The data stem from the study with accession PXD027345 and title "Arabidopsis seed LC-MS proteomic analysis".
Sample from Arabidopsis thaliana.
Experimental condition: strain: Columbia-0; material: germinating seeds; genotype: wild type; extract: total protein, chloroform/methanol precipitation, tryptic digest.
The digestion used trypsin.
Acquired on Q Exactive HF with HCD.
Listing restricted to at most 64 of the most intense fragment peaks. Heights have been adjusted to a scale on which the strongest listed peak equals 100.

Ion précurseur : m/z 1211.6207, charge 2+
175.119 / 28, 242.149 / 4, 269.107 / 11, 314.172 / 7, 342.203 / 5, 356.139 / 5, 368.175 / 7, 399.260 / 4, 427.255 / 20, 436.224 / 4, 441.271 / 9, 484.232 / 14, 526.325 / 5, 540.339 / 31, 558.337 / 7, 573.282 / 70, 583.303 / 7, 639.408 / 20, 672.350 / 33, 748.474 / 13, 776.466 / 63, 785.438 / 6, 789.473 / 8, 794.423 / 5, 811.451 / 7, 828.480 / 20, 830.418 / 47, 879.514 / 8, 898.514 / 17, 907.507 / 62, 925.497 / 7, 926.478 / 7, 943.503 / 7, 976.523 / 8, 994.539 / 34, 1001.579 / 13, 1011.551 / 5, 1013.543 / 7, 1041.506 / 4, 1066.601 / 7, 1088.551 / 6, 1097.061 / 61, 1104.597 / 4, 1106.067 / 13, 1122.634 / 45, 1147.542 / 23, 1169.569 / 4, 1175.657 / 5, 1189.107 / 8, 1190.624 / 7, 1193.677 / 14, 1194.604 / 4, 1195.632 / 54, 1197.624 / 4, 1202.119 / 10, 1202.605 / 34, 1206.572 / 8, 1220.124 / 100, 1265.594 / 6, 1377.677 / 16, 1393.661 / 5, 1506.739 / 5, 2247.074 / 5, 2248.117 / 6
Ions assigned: no ion series assigned
Putative peptide: none found
Measured neutral mass: 2421.227 Da